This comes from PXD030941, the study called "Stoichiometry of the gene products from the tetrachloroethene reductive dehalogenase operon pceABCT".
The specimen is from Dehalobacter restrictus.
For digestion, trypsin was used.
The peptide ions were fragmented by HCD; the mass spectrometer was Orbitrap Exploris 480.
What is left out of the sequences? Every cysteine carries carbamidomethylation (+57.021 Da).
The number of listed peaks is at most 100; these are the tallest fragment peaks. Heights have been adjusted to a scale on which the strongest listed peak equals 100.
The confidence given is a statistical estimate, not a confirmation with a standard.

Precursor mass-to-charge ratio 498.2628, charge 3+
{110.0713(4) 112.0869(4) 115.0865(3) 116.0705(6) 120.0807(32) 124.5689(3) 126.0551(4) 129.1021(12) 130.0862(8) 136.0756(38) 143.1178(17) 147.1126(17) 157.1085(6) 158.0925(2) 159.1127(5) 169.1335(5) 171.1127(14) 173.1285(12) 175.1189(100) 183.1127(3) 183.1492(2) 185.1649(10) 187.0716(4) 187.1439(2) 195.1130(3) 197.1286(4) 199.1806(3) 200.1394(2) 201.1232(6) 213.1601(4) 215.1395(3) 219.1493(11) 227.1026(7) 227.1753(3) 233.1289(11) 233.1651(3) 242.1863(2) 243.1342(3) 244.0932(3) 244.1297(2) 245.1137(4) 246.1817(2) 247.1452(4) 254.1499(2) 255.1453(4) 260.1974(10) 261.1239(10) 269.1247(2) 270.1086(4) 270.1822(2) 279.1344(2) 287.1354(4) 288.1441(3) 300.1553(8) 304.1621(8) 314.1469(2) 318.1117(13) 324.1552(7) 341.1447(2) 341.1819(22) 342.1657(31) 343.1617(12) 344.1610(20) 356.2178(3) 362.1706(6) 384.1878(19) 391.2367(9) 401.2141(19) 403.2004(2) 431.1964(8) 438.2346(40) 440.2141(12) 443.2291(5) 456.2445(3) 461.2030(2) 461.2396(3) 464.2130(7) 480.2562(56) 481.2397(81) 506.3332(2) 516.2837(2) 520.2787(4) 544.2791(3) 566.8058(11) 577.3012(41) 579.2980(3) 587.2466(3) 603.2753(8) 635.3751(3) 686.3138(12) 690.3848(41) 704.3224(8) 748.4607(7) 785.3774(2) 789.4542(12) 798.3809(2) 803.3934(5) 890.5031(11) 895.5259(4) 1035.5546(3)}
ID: VAGDPYTVIGEMLK
Probability: 99%
Calculated mass: 1491.7643 Da; Explained intensity: 37%; Bond coverage: 11 of 13; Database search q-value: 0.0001; Protein match: M24 family metallopeptidase (GQ588_06830, A0A857DHJ2); Location: 70-83; Protein's organism: Dehalobacter restrictus; Observed mass: 1491.767 Da; Order taken from the database: V1-A2, G3-D4
Peak annotations: 129.1021 (y1-18), 130.0862 (y1-17), 136.0756 (immonium Y), 143.1178 (a2), 147.1126 (y1), 171.1127 (b2), 200.1394 (a3), 242.1863 (y2-18), 244.0932 (int(AGD)), 260.1974 (y2), 270.1086 (int(GDP)), 270.1822 (int(VIG)), 300.1553 (int(IGE)), 318.1117 (int(GEM)), 341.1447 (int(AGDP)), 343.1617 (b4), 344.1610 (int(PYT-18)), 362.1706 (int(PYT)), 391.2367 (y3), 431.1964 (int(IGEM)), 440.2141 (b5), 461.2396 (int(PYTV)), 520.2787 (y4), 566.8058 (y10-18^2), 577.3012 (y5), 603.2753 (b6), 686.3138 (b7-18), 690.3848 (y6), 704.3224 (b7), 785.3774 (b8-18), 789.4542 (y7), 803.3934 (b8), 890.5031 (y8), 1035.5546 (y9-18)